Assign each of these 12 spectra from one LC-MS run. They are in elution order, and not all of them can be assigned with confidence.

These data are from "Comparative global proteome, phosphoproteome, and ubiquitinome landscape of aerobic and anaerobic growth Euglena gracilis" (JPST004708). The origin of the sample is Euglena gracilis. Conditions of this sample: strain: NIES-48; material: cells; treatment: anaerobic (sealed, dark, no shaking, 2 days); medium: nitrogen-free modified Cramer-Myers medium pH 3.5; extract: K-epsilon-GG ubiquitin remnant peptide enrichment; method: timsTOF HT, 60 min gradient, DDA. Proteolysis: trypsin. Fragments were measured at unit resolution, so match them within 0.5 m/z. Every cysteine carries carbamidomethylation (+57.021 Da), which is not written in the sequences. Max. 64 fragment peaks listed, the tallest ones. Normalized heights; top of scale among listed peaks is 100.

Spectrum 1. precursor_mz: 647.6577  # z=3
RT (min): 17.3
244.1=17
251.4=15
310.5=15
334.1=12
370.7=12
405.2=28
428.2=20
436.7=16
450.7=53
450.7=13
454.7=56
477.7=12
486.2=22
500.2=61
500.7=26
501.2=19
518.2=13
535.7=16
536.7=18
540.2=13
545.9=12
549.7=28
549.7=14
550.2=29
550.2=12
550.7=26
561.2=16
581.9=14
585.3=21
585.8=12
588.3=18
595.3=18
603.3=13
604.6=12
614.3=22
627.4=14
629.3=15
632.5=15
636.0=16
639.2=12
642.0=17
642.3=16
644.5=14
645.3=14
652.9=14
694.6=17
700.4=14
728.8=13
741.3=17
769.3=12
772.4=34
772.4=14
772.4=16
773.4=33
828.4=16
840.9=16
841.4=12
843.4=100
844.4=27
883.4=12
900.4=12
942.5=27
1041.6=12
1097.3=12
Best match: ERPYGHCVVAGIEQTPK
Confidence in the match: 99%
Chemical formula: C84H133N25O26S
Error: -3.2 ppm
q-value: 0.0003
Observed mass: 1939.951 Da
Peak annotations: y2 (244.1), y7 (772.4), y8 (843.4), y9 (942.5), y10 (1041.6), y15++ (828.4), b5 (603.3), b6++ (370.7), b7 (900.4), b7++ (450.7), b8++ (500.2), b9++ (549.7), p-H2O+++ (642.0), y8 iso1 (844.4)

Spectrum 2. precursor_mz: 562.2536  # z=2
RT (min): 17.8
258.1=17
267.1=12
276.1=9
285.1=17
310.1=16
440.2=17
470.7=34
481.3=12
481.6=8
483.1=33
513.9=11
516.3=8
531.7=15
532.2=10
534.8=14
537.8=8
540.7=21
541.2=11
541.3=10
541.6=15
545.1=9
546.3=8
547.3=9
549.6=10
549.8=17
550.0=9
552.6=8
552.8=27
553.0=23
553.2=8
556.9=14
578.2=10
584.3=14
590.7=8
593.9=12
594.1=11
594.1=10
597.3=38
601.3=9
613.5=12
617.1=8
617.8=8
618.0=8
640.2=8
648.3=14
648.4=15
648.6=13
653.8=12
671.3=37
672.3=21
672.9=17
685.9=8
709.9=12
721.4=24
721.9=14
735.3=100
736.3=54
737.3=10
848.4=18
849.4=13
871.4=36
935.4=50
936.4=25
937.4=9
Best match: STSISM[Oxidation]YYR
Confidence in the match: 90%
Chemical formula: C48H74N12O17S
Error: -7.9 ppm
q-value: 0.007
Observed mass: 1122.493 Da
Peak annotations: y4 (648.4), y5 (735.3), y6 (848.4), y7 (935.4), b3 (276.1), y3-H2O (483.1), b3-H2O (258.1), p-H2O++ (553.2), y5 iso1 (736.3), y7 iso1 (936.4)

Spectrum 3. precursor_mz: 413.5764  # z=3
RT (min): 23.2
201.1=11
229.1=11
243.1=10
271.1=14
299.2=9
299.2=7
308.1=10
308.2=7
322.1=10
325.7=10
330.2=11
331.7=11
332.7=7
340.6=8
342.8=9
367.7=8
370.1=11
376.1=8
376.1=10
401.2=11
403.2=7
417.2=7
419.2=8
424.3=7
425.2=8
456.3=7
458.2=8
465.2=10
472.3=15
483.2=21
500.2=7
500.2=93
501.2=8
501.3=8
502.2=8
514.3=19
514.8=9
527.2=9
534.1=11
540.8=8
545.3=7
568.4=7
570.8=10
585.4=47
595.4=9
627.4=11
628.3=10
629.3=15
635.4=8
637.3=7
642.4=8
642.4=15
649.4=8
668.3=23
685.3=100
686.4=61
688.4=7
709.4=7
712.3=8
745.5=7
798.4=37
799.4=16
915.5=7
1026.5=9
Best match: VLDILGKPNNR
Confidence in the match: 99%
Chemical formula: C54H95N17O16
Error: -5.6 ppm
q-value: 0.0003
Observed mass: 1237.707 Da
Peak annotations: y3 (403.2), y4 (500.2), y6 (685.3), y7 (798.4), y8++ (456.3), y9 (1026.5), y9++ (514.3), y10++ (570.8), b7++ (370.1), b8++ (419.2), y2-H2O (271.1), y4-NH3 (483.2), y4 iso1 (501.2), y7 iso1 (799.4)

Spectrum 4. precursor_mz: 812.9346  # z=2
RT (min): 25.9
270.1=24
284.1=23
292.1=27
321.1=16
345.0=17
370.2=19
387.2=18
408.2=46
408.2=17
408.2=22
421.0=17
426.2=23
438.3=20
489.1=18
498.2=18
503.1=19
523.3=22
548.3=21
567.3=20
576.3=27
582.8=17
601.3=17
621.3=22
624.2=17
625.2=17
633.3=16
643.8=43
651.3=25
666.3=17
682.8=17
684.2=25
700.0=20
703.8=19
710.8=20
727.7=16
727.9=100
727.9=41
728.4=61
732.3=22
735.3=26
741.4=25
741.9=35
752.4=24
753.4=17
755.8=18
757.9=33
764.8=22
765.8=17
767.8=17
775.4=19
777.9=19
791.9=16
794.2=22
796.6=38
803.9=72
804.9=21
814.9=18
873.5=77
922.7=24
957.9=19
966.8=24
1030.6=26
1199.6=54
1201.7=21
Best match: LGPASPQTPTVSSLNR
Confidence in the match: 99%
Chemical formula: C69H117N21O24
Error: -2.1 ppm
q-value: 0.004
Observed mass: 1623.855 Da
Peak annotations: y4 (489.1), y5 (576.3), y8 (873.5), y11 (1199.6), y12++ (643.8), y14++ (727.9), b5 (426.2), b6 (523.3), b7 (651.3), b8 (752.4), b4-H2O (321.1), b5-H2O (408.2), b7-H2O (633.3), b8-NH3 (735.3), p-H2O++ (803.9)

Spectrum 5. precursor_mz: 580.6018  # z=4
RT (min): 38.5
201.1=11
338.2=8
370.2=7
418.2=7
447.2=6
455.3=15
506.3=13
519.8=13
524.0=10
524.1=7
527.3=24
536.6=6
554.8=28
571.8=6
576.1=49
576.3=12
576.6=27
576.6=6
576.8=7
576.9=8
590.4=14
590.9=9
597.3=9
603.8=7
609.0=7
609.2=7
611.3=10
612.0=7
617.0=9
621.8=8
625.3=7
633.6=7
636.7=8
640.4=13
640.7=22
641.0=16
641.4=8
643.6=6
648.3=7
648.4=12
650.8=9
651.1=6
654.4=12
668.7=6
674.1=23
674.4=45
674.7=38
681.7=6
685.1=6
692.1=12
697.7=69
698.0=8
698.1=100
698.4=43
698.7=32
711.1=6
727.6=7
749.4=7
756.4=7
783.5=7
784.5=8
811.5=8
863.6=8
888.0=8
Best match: EVATAIRASIQAAKVAVIPVRR
Confidence in the match: 99%
Chemical formula: C102H183N33O28
Error: -5.6 ppm
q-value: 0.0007
Observed mass: 2318.378 Da
Peak annotations: y4 (527.3), y5 (640.4), y11++ (590.4), y12++ (654.4), y13++ (711.1), y17+++ (617.0), y19+++ (674.4), y20+++ (698.1), b12-H2O++ (597.3), a8 (784.5), a2 or b4++ (201.1), y8++ or b5-NH3 (455.3), y10++ or b17-H2O+++ (554.8), p-H2O++++ (576.1)

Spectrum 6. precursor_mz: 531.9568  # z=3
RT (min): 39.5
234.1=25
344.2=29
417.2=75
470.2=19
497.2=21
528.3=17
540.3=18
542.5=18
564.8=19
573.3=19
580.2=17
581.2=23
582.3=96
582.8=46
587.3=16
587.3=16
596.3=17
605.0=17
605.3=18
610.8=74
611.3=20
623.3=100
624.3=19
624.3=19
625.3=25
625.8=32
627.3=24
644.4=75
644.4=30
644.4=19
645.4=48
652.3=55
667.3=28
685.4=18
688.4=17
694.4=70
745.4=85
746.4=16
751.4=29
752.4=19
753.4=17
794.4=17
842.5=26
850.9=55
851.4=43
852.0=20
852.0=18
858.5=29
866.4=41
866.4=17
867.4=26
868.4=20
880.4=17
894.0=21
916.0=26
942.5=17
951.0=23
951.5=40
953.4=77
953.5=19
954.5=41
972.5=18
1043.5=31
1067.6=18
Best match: LFLGPLSDGAPEHLK
Confidence in the match: 99%
Chemical formula: C74H116N18O21
Error: -4.8 ppm
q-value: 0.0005
Observed mass: 1592.849 Da
Peak annotations: y5 (623.3), y6 (694.4), y7 (751.4), y8 (866.4), y9 (953.4), y11++ (582.3), y12++ (610.8), y13++ (667.3), b5 (528.3), y5 iso1 (624.3)

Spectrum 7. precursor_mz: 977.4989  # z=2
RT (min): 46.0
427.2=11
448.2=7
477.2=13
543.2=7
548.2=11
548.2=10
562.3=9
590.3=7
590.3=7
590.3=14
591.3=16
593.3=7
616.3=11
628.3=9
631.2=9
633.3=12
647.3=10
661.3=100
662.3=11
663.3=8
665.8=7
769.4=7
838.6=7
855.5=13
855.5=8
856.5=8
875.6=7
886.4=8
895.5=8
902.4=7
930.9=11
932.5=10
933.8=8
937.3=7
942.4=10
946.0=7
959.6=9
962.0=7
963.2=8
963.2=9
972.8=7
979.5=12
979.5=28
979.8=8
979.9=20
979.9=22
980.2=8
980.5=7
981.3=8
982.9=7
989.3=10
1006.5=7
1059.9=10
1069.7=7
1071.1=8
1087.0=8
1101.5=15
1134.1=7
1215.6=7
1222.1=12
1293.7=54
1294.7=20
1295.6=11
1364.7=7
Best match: LLYEAAPM[Oxidation]SFLIEQAGGK
Confidence in the match: 60%
Alternative assignments: other [40%]
Observed mass: 1952.983 Da
Peak annotations: y12 (1293.7), y12++ (647.3), y13 (1364.7), b5 (590.3), b6 (661.3), a5 (562.3), a6 (633.3), b6 iso1 (662.3), y12 iso1 (1294.7)

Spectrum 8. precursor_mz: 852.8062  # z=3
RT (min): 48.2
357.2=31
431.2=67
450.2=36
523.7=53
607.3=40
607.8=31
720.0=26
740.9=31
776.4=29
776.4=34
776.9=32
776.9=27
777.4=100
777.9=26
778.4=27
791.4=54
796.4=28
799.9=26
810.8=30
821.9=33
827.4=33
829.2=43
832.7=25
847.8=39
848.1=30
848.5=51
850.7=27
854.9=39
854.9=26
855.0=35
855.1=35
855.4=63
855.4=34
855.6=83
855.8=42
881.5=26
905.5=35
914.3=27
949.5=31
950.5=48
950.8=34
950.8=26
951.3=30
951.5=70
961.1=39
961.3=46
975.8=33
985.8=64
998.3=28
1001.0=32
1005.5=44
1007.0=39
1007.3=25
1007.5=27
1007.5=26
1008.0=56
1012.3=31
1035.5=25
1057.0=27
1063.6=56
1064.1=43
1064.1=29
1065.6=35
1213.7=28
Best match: GLFIIDKESVIQHATINNLAFGR
Confidence in the match: 90%
Chemical formula: C116H186N32O33
Error: +4.2 ppm
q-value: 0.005
Observed mass: 2555.397 Da
Peak annotations: y4 (450.2), y7 (791.4), y9 (1005.5), y11 (1213.7), y11++ (607.3), y14++ (777.4), y17++ (949.5), y18++ (1007.0), y19++ (1063.6), y21+++ (796.4), b4 (431.2), b13++ (740.9), b14++ (776.4), b15++ (827.4)

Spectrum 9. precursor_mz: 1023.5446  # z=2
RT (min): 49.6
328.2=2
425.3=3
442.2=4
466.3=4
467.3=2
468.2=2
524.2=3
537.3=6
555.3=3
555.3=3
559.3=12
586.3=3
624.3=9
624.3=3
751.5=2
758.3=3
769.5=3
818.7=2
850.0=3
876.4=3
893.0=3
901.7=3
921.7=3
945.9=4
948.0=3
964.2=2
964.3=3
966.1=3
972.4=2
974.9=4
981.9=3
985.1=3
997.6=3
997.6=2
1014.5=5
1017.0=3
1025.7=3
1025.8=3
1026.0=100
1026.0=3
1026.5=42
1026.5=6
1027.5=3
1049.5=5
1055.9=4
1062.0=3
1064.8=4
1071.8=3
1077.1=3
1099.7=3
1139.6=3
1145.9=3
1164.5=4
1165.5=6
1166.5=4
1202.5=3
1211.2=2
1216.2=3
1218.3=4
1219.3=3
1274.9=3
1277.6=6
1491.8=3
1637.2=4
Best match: LGIASITILDTNCDPTLTK
Confidence in the match: 90%
Chemical formula: C88H152N22O31S
Error: +1.6 ppm
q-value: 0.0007
Observed mass: 2045.075 Da
Peak annotations: y5 (559.3), y9 (1049.5), y10 (1164.5), y11 (1277.6), y13 (1491.8), b5 (442.2), b6 (555.3), b8 (769.5), b10 (997.6), b6-H2O (537.3), b8-H2O (751.5), p-H2O++ (1014.5)

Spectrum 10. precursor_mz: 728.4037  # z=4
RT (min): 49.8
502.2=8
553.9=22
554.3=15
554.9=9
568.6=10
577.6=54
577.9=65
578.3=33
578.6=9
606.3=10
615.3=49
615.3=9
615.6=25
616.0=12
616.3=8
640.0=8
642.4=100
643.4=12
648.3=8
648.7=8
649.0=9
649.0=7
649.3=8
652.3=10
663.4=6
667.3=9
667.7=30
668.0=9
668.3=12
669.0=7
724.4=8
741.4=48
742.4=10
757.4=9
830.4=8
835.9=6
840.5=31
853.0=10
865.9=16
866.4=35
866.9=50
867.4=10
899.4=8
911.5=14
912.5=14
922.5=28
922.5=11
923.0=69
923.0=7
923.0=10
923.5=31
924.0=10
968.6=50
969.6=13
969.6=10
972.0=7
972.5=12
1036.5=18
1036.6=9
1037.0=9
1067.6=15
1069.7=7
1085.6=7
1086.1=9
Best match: M[Oxidation]RVSEVYHGRLAMLAIVGAVVPDILGK
Confidence in the match: 50%
Alternative assignments: MRVSEVYHGRLAM[Oxidation]LAIVGAVVPDILGK [40%]
Positional isomers that this scan does not fully resolve.
Observed mass: 2909.586 Da
Peak annotations under the best match: y6 (642.4), y7 (741.4), y8 (840.5), y9 (911.5), y10 (968.6), y11 (1067.6), b14++ (830.4), b15++ (866.4), b15+++ (577.9), b16++ (923.0), b16+++ (615.3), b17++ (972.5), b19++ (1036.5), b20++ (1086.1), y6 iso1 (643.4), y7 iso1 (742.4), y10 iso1 (969.6)

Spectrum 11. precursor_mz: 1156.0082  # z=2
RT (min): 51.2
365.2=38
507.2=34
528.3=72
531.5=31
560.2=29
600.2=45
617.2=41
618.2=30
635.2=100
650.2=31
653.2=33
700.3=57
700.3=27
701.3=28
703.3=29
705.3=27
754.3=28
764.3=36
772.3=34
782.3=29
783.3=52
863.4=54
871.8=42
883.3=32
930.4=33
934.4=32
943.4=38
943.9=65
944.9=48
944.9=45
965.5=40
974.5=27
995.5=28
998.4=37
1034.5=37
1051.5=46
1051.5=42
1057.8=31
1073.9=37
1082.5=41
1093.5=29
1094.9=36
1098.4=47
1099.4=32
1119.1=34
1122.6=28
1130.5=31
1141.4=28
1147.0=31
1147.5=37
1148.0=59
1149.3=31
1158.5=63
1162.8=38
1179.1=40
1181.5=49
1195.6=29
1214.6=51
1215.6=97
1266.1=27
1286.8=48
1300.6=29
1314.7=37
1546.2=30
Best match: EFDDQFTDVYSTYTAYAFK
Confidence in the match: 99%
Chemical formula: C108H143N21O36
Error: +0.6 ppm
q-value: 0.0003
Observed mass: 2310.002 Da
Peak annotations: y3 (365.2), y4 (528.3), y6 (700.3), y7 (863.4), y9 (1051.5), y10 (1214.6), b4 (507.2), b5 (635.2), b6 (782.3), b7 (883.3), b8 (998.4), b5-H2O (617.2), b6-H2O (764.3), a6 (754.3), p-H2O++ (1147.0)

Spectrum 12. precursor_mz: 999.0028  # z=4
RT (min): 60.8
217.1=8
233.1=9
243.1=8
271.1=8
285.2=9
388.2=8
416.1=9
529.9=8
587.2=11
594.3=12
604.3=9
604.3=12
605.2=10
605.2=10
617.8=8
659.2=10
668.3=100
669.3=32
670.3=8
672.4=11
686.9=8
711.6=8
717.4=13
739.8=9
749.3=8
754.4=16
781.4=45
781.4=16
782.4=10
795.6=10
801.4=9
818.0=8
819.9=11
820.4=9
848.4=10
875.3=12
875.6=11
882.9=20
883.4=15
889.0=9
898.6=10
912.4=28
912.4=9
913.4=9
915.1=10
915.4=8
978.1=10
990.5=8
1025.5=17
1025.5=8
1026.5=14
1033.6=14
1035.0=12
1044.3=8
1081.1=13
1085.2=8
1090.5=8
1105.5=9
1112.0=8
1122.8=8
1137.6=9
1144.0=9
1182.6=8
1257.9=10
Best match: EMQSEAGAAGALHGALAAGAIATTFTASQGLLLMIPNM[Oxidation]YK
Confidence in the match: 60%
Alternative assignments: other [40%]
Observed mass: 3991.982 Da
Peak annotations: y5 (668.3), y6 (781.4), y7 (912.4), y8 (1025.5), y15++ (848.4), b9 (875.3), b20++ (882.9), b2-H2O (243.1), b5-H2O (587.2), b6-NH3 (659.2), b10-NH3 (915.4), a2 (233.1), y5 iso1 (669.3)